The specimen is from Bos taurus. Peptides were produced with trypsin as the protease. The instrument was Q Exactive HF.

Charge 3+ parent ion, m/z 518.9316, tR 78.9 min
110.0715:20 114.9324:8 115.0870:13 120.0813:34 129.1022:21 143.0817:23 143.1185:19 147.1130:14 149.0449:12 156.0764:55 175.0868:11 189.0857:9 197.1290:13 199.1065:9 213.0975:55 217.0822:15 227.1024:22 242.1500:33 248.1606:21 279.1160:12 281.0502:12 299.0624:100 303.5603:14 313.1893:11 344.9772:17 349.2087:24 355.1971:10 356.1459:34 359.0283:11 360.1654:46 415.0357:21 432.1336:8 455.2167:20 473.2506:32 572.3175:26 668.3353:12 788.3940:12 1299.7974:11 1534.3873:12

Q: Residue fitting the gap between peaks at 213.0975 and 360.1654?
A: The match is phenylalanine (F): gap 147.0679, residue mass 147.0684.

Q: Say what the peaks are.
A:
213.10,y2
156.08,y1
360.17,y3
356.15,PEE internal
120.08,imm F
242.15,b3
473.25,y4
572.32,y5
143.08,b2
227.10,PE internal
110.07,imm H
455.22,PEEV internal
217.08,SE internal
115.09,a2
668.34,b7
788.39,y7
313.19,b4
199.11,PE-CO internal
189.09,SE-CO internal

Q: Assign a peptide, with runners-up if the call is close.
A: {"AAVAPEEVSEVIFGH": "confident"}

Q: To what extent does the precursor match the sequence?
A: +0.3 ppm, based on a calculated m/z of 518.9315.

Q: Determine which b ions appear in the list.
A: b2, b3, b4 and b7.

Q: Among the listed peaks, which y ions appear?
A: y1, y2, y3, y4, y5 and y7.